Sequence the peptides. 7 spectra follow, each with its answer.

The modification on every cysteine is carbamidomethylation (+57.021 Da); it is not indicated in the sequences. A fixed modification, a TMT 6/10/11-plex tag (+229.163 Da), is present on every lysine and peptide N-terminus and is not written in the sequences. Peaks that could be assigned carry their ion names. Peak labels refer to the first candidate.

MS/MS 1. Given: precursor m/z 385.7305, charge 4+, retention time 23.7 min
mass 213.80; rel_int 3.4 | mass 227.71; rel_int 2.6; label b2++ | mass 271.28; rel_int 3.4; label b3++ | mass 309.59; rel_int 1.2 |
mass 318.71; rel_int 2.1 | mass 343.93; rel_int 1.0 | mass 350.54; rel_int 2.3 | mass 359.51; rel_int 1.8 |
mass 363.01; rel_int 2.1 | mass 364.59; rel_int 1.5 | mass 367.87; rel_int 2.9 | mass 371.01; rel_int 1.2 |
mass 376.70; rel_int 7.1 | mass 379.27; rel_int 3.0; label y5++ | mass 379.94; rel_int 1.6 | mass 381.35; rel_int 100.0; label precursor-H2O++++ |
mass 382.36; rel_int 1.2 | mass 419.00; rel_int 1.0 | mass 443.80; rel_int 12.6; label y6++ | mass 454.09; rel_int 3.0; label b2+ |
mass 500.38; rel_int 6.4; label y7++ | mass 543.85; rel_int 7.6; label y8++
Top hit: SHSLEAPGKR (high)

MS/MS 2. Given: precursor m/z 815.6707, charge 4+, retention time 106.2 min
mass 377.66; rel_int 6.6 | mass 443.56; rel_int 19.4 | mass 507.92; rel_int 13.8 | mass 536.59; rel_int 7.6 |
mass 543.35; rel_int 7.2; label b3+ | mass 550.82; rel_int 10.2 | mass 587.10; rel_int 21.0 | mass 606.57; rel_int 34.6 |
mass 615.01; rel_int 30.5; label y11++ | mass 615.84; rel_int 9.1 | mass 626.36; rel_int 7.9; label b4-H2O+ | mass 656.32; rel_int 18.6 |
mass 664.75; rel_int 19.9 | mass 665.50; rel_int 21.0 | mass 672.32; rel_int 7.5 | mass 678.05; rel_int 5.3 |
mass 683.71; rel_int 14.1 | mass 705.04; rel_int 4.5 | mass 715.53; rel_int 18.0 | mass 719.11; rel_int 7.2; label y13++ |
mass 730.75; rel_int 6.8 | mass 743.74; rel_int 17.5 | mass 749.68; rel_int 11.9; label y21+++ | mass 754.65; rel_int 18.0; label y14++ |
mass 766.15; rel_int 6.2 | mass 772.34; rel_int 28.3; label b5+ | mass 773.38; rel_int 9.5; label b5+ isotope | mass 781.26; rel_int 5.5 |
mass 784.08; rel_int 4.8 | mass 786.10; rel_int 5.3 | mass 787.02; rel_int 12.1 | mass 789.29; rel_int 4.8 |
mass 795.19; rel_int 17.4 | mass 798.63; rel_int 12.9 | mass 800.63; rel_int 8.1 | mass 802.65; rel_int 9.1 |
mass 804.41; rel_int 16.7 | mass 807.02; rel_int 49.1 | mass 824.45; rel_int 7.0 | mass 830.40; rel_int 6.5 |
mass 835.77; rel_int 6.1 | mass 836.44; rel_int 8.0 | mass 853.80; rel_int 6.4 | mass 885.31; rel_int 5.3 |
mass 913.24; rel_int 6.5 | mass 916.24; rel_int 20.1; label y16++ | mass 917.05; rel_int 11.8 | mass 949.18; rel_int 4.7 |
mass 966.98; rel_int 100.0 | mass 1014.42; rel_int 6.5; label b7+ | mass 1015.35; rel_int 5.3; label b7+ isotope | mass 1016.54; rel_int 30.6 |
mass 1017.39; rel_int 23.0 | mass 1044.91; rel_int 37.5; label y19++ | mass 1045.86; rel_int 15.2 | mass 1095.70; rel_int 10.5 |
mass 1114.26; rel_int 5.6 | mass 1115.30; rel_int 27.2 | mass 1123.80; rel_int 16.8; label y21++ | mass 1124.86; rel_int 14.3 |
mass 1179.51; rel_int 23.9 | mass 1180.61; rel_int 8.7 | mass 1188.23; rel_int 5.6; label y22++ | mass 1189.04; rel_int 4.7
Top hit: ELATQLEGTGVTCYAAHPGPVNSELFLR (fairly high)

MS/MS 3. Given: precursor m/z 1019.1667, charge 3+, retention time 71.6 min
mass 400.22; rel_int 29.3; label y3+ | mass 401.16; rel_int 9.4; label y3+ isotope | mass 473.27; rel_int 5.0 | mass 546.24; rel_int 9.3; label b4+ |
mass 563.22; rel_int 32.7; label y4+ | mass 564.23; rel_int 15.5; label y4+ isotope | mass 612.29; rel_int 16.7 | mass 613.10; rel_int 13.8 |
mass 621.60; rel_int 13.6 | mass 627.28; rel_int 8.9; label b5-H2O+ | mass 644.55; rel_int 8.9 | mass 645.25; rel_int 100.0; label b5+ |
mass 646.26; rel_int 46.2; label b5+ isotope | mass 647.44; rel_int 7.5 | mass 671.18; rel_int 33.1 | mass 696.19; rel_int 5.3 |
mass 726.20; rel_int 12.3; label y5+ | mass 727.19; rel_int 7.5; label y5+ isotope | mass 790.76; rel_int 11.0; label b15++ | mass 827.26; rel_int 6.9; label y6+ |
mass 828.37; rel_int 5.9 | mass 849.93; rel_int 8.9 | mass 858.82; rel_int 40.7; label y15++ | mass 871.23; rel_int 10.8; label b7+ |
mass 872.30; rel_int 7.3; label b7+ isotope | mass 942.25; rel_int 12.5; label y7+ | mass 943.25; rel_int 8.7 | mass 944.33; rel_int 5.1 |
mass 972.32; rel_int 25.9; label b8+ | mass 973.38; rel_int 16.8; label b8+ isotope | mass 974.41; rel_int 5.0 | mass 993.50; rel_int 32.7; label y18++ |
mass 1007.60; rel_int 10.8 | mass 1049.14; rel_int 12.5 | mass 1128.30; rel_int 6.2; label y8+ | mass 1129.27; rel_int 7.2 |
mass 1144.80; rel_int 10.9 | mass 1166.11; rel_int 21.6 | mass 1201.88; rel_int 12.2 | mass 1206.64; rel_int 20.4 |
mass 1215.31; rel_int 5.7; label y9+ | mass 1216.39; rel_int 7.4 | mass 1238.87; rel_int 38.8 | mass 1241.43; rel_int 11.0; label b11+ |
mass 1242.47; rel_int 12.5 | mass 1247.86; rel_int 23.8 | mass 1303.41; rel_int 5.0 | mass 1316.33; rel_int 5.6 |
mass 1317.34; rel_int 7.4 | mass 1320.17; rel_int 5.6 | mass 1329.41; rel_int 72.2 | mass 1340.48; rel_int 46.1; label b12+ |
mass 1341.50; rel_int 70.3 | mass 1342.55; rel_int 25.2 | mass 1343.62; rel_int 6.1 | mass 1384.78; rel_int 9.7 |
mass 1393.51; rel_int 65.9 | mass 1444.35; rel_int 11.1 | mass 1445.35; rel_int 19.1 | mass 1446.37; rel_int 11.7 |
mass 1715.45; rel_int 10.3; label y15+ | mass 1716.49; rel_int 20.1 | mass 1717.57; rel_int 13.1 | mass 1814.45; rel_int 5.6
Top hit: AASSVPETPTAVPAASSSSWDTYYQPR (high)

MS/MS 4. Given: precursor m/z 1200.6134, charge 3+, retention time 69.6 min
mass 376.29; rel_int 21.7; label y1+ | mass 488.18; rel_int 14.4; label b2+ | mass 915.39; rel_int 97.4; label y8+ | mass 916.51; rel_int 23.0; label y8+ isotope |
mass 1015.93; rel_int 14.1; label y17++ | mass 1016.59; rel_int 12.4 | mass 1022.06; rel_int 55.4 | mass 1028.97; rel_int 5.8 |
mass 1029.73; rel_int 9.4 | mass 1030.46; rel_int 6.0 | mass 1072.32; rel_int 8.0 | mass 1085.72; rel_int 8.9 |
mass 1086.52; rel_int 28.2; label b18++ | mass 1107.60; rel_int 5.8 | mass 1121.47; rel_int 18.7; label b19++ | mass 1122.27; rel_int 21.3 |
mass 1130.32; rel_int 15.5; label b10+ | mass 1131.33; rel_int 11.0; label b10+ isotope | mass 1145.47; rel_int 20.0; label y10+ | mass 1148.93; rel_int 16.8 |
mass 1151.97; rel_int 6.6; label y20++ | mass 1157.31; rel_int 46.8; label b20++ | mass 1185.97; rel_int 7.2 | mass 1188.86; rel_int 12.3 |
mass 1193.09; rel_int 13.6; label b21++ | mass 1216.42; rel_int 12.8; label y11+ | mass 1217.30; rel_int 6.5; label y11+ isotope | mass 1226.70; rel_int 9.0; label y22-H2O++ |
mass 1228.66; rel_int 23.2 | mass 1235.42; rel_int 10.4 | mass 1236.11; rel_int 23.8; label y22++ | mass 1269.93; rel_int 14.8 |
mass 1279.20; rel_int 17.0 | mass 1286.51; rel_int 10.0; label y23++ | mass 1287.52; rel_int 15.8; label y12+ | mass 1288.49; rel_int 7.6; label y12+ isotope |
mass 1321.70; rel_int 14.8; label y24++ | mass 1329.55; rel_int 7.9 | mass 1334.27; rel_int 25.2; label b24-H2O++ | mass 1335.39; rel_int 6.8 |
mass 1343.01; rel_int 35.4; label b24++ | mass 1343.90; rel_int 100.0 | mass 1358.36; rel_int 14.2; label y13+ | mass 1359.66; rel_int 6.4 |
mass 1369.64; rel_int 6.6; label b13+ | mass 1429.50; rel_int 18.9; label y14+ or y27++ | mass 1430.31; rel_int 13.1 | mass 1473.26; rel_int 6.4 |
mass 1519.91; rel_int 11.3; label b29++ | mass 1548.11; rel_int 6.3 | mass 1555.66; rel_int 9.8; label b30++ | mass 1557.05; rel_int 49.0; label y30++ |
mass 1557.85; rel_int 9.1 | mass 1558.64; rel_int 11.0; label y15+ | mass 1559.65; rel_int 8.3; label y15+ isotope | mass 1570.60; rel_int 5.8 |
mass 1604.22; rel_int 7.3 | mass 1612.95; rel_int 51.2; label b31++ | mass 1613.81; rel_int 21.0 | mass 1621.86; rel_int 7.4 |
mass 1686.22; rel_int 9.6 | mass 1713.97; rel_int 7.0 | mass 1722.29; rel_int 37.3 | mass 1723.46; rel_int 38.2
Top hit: EEPASGSAATPAAAEKDEAAAATEPGAGAADK (high)

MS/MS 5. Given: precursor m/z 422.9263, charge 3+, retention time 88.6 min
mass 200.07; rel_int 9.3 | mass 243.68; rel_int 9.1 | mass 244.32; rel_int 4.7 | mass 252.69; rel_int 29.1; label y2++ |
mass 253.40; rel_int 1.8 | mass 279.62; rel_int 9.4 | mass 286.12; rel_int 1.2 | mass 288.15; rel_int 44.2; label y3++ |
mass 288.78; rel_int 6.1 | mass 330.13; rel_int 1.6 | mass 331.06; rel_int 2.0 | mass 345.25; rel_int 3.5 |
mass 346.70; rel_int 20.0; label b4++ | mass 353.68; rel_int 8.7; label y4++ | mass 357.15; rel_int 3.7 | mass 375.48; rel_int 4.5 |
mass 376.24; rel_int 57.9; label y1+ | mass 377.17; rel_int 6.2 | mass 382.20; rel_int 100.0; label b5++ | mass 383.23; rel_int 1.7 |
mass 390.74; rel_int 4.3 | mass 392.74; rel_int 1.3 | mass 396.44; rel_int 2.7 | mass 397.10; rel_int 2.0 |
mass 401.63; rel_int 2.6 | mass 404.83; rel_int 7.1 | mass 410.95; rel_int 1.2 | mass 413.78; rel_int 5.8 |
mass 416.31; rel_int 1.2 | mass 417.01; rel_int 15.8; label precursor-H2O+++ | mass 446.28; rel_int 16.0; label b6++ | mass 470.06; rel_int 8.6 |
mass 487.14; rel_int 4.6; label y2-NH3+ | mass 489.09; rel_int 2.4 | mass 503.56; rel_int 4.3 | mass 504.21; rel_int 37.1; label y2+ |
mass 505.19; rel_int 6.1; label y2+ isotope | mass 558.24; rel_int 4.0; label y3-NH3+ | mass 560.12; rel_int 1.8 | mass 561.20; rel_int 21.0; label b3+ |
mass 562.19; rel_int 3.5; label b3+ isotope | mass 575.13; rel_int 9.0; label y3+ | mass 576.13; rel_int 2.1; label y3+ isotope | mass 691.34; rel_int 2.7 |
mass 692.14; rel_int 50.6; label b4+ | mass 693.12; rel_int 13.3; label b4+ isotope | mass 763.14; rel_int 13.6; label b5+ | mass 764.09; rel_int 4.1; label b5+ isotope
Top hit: FALMAQK (high)

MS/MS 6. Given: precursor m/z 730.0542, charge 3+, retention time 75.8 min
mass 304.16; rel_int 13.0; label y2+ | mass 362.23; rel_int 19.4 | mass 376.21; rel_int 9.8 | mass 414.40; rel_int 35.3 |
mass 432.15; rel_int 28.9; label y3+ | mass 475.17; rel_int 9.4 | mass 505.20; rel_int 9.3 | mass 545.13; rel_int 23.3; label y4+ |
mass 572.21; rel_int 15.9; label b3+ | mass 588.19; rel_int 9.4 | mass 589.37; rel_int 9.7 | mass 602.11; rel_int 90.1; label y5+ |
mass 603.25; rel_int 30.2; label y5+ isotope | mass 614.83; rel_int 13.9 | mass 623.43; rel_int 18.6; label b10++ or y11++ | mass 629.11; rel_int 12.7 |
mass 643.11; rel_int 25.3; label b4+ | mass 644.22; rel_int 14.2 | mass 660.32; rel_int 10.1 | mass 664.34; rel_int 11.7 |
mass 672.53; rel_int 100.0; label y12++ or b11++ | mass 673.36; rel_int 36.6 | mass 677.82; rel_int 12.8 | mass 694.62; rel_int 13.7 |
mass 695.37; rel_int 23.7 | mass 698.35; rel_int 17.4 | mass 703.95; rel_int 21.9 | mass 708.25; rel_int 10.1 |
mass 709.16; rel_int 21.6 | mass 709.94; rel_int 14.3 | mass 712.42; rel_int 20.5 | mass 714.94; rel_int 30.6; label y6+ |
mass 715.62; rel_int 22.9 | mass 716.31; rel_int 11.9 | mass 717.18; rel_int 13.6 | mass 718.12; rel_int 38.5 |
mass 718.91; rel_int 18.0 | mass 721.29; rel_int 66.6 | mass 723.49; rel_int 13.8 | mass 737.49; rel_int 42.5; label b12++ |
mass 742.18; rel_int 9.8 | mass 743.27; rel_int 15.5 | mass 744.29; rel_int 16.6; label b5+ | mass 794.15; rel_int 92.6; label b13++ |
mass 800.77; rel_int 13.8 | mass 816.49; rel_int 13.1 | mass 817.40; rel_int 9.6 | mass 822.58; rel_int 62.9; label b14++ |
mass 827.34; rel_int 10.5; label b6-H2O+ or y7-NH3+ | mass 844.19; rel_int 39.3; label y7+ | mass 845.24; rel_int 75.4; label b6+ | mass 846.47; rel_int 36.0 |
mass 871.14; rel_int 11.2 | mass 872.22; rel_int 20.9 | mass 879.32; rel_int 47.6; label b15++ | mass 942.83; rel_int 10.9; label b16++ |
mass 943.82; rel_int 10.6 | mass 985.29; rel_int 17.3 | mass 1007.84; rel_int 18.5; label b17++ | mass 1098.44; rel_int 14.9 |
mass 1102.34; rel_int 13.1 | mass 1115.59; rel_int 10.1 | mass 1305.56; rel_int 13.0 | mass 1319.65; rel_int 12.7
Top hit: QTLATTPMGDVEIGLQER (high)

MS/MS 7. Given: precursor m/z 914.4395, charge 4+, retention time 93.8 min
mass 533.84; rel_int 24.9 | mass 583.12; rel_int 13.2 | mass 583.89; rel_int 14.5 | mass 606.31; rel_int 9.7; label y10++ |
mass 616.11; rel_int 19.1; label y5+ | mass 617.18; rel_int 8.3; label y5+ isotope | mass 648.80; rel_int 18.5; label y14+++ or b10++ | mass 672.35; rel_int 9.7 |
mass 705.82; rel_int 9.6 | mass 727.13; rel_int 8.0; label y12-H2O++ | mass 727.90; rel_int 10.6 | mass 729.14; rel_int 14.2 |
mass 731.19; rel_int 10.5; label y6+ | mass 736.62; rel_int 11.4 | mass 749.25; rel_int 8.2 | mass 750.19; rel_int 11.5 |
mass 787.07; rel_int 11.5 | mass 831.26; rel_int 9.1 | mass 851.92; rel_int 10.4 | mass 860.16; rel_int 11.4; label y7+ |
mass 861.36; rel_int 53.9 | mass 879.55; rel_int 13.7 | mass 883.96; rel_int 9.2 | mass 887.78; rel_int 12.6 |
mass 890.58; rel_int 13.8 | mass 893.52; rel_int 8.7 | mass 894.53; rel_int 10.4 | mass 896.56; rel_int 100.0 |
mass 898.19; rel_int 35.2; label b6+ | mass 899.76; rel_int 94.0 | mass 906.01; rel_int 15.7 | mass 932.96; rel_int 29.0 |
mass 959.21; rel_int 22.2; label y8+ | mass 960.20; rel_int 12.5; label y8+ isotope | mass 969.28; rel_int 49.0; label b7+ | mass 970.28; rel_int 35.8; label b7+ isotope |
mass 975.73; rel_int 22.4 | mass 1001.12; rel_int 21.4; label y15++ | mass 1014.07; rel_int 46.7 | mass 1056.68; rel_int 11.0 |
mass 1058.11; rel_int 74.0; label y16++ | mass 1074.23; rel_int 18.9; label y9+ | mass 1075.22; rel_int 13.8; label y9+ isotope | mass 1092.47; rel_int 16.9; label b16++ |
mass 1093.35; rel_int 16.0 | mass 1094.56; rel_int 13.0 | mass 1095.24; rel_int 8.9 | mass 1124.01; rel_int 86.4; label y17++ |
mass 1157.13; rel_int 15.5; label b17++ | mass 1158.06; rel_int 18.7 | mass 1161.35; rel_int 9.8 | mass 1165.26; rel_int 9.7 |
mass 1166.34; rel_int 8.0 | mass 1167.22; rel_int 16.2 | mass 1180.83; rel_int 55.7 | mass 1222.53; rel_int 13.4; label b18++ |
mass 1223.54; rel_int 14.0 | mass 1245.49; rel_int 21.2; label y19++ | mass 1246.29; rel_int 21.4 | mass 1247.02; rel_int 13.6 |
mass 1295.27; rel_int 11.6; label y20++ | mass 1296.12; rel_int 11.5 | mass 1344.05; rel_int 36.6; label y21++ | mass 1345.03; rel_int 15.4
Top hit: SFTSMDAPVMIMNGKDEMHDVEDELAQR (high)

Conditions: The sample derives from Mus musculus. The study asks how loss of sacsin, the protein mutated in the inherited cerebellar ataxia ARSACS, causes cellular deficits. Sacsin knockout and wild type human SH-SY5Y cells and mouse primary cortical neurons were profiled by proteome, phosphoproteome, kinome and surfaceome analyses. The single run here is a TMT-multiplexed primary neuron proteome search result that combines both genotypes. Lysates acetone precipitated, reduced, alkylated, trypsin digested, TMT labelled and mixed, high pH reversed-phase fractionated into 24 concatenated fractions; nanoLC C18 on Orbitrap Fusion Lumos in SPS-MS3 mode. The peptides come from proteins digested with trypsin. For these spectra the fragmentation method was CID. MS2 resolution: low (0.5 m/z tolerance).